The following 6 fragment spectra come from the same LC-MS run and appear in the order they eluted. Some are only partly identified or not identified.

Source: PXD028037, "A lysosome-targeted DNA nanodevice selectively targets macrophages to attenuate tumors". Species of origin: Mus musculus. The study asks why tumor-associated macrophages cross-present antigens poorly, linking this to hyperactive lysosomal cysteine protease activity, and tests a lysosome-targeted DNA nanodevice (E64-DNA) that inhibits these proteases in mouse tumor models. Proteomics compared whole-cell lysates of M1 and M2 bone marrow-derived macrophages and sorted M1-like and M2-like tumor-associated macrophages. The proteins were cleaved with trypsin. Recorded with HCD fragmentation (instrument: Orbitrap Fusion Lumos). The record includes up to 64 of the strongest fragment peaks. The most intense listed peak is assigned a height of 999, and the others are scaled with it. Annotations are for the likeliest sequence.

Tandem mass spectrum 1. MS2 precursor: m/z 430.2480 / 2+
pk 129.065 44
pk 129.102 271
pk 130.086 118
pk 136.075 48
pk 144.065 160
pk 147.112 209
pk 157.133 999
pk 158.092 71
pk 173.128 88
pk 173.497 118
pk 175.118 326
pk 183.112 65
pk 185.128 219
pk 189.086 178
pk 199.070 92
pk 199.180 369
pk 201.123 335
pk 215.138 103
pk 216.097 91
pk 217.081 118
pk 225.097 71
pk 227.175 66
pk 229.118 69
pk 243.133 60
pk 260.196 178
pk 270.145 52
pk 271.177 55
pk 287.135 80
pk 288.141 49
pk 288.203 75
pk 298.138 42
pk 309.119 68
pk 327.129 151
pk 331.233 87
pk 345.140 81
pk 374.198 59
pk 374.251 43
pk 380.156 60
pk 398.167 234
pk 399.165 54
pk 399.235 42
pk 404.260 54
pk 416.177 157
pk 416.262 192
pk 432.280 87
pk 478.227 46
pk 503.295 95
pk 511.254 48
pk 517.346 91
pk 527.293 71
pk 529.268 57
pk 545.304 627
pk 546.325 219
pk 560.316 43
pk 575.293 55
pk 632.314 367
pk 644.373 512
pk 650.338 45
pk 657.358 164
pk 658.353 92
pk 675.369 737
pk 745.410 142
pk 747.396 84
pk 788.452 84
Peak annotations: y1 147.112, y2 260.196, y3 331.233, y4 432.280, y5 546.325, y6 675.369, y7 788.452, b2 185.128, b5 529.268, y1-H2O 129.102, y1-NH3 130.086, y6-H2O 657.358, b5-H2O 511.254, a2 157.133, int(NTA) 287.135, int(ENT-H2O) 327.129, int(ENT) 345.140, int(ENTA) 416.177
Likeliest peptide: ALENTAIK
Probability correct: 0.99
Theoretical neutral mass: 858.4811 Da; Protein match: Tripeptidyl-peptidase 2 (Tpp2, Q64514); Precursor neutral mass: 858.481 Da; Order not shown by the fragments: none

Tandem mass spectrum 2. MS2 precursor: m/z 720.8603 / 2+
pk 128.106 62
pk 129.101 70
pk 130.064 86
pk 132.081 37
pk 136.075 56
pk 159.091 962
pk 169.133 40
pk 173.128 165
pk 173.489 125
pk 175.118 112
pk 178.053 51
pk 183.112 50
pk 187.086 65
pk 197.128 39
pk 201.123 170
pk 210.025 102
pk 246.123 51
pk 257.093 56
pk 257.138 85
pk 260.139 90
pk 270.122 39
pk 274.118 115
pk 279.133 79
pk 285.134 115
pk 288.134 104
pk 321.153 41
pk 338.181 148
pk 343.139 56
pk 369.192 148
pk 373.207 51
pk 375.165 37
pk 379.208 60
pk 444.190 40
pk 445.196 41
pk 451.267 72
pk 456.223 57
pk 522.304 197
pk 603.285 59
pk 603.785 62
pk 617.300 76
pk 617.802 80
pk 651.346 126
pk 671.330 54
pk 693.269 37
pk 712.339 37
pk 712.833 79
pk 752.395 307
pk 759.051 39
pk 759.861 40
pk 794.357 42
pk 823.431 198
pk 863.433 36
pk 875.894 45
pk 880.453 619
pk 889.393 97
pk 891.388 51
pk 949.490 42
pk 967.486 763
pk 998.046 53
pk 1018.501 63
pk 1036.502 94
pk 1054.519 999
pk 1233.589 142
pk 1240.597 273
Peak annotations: y1 175.118, y2 338.181, y3 451.267, y4 522.304, y5 651.346, y6 752.395, y7 823.431, y8 880.453, y9 967.486, y10 1054.519, y11 1240.597, y12²⁺ 671.330, b2 201.123, y2-NH3 321.153, y8-NH3 863.433, y10-H2O 1036.502, b2-H2O 183.112, b3-H2O 369.192, b4-H2O 456.223, a2 173.128, int(WS-CO) 246.123, int(TW-CO) 260.139, int(TW-H2O) 270.122, int(WS) 274.118, int(TW) 288.134, int(TWS) 375.165, immonium Y 136.075, immonium W 159.091
Likeliest peptide: VTWSSGATEAIYR
Probability correct: 0.99
Theoretical neutral mass: 1439.7045 Da; Protein match: SH3 and PX domain-containing protein 2B (Sh3pxd2b, A2AAY5); Precursor neutral mass: 1439.706 Da; Order not shown by the fragments: none

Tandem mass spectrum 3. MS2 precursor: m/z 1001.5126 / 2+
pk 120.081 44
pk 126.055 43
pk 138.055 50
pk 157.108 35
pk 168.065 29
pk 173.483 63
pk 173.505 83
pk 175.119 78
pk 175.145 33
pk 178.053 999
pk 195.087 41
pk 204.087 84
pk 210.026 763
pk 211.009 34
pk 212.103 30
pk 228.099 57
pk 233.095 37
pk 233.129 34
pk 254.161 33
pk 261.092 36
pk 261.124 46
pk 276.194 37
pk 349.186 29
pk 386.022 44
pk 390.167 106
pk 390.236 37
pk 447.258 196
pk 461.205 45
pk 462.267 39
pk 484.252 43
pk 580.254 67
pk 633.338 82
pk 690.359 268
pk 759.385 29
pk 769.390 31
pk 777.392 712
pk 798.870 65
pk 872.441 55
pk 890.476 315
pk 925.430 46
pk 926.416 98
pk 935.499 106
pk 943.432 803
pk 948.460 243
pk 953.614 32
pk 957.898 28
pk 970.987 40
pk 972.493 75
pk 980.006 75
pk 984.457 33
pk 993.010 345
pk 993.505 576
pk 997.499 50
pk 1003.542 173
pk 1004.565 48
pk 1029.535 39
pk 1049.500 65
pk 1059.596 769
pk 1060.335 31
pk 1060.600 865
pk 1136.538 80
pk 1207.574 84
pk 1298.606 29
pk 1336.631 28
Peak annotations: y1 175.119, y10 1059.596, b2 254.161, b4 484.252, b8 943.432, y1-H2O 157.108, immonium F 120.081, y10 iso1 1060.600
Likeliest peptide: RPTEIC(cam)ADPQFIIGGATR
Probability correct: 0.60
Precursor neutral mass: 2001.011 Da
Probably mixed in: EMFPYEASTPTGISASC(cam)R (2+, m/z 1002.45): b2 261.092, y5 580.254, y9 948.460, y10 1049.500, y11 1136.538, y12 1207.574

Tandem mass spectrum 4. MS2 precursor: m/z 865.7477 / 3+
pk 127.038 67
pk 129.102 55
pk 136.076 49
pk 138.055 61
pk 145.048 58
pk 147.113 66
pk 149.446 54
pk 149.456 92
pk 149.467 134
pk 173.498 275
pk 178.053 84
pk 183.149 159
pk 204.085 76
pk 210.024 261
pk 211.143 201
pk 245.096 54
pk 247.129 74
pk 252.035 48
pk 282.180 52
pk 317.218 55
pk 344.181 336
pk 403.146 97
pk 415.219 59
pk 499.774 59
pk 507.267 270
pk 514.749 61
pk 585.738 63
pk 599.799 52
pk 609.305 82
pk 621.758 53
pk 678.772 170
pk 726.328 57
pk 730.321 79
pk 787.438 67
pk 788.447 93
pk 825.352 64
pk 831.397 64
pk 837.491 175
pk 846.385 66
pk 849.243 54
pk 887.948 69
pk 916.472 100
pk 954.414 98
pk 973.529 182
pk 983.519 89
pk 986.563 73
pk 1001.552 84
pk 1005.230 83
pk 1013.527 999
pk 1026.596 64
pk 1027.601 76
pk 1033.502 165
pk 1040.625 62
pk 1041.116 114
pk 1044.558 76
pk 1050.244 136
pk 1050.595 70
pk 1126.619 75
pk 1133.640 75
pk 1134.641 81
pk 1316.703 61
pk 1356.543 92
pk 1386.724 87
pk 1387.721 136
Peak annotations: y6 787.438, y7 916.472, y8 1013.527, y8²⁺ 507.267, y9 1126.619, b7 825.352, b8 954.414, b10²⁺ 585.738, b12 1356.543, b12²⁺ 678.772, int(LET) 344.181, int(TDAD) 403.146, int(PEQEEI) 726.328
Likeliest peptide: MAEQHDLETDADLLPEQEEIIR
Probability correct: 0.90
Theoretical neutral mass: 2594.2170 Da; Protein match: Proteasome adapter and scaffold protein ECM29 (Ecpas, Q6PDI5); Precursor neutral mass: 2594.221 Da; Order not shown by the fragments: M1-L7, T9-D10, A11-D12, Q17-R22

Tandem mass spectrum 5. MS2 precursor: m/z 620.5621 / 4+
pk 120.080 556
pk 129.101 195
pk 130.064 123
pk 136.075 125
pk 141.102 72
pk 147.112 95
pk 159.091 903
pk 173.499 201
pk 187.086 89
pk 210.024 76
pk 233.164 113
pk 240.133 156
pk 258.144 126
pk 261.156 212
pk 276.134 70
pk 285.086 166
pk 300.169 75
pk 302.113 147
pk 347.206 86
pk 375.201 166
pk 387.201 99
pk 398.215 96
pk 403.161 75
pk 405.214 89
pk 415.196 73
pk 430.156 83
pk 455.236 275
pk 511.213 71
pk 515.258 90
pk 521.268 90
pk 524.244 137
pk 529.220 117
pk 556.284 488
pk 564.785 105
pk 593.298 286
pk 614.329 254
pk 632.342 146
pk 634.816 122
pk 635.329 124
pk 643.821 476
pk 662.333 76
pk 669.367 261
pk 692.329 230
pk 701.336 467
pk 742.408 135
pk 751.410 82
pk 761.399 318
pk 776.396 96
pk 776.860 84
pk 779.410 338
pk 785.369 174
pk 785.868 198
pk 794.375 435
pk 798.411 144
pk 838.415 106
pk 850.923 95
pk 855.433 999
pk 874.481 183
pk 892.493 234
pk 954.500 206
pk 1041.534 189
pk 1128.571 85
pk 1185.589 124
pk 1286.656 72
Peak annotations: y1 147.112, y2 261.156, y3 398.215, y4 455.236, y5 556.284, y6 669.367, y7 798.411, y8 855.433, y9 954.500, y10 1041.534, y10²⁺ 521.268, y11 1128.571, y11²⁺ 564.785, y12 1185.589, y12²⁺ 593.298, y13²⁺ 643.821, y14²⁺ 701.336, y15²⁺ 794.375, y16²⁺ 850.923, b2 258.144, b3 405.214, b6 632.342, b7 779.410, b8 892.493, y1-H2O 129.101, y13-H2O²⁺ 634.816, y14-H2O²⁺ 692.329, y15-H2O²⁺ 785.369, y15-NH3²⁺ 785.868, b2-H2O 240.133, b3-H2O 387.201, b5-H2O 515.258, b6-H2O 614.329, b7-H2O 761.399, b8-H2O 874.481, a7 751.410, int(FGA) 276.134, int(LW) 300.169, int(WD) 302.113, int(FGAV) 375.201, int(WDT) 403.161, int(LWD) 415.196, immonium F 120.080, immonium W 159.091
Likeliest peptide: EKFGAVFLWDTGSSVGEITGHNK
Probability correct: 0.99
Theoretical neutral mass: 2478.2179 Da; Protein match: WD repeat-containing protein 1 (Wdr1, O88342); Precursor neutral mass: 2478.219 Da; Order not shown by the fragments: E1-K2, G4-V6

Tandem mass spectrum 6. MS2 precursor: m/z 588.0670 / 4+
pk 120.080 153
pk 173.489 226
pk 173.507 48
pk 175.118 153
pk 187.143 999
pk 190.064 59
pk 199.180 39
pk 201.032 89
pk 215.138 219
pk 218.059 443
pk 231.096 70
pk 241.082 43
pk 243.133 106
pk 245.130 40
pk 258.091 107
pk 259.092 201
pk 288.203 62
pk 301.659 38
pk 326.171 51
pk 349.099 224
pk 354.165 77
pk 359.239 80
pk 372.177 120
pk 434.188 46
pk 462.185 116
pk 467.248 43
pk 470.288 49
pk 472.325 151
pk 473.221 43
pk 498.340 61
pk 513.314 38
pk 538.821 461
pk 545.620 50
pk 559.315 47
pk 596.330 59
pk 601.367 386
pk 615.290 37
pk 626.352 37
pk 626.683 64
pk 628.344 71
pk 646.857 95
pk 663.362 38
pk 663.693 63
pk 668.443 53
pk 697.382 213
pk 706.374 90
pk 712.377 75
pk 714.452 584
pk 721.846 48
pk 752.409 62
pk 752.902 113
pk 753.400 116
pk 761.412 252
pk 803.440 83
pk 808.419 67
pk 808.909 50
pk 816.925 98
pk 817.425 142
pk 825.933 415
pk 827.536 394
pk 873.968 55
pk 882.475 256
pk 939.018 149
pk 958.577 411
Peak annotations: y1 175.118, y2 288.203, y4 498.340, y6 668.443, y8²⁺ 470.288, y9²⁺ 538.821, y10²⁺ 596.330, y11²⁺ 646.857, y12²⁺ 697.382, y13²⁺ 761.412, y14²⁺ 825.933, y15²⁺ 882.475, y16²⁺ 939.018, y16³⁺ 626.352, y18³⁺ 712.377, b2 215.138, b4 473.221, y13-H2O²⁺ 752.409, y13-NH3²⁺ 752.902, y14-H2O²⁺ 816.925, y14-NH3²⁺ 817.425, y15-NH3²⁺ 873.968, b3-H2O 326.171, a2 187.143, int(EE-CO) 231.096, int(EE-H2O) 241.082, int(IE) 243.133, int(EE) 259.092, int(IEE-H2O) 354.165, int(IEE) 372.177, y16³⁺ iso1 626.683, y13-NH3²⁺ iso1 753.400
Likeliest peptide: TIEELLEQTTDHRDGLPLLR
Probability correct: 0.99
Theoretical neutral mass: 2348.2336 Da; Protein match: Interferon-induced very large GTPase 1 (Gvin1, Q80SU7); Precursor neutral mass: 2348.239 Da; Order not shown by the fragments: T1-I2, R13-D14, G15-L16, P17-L18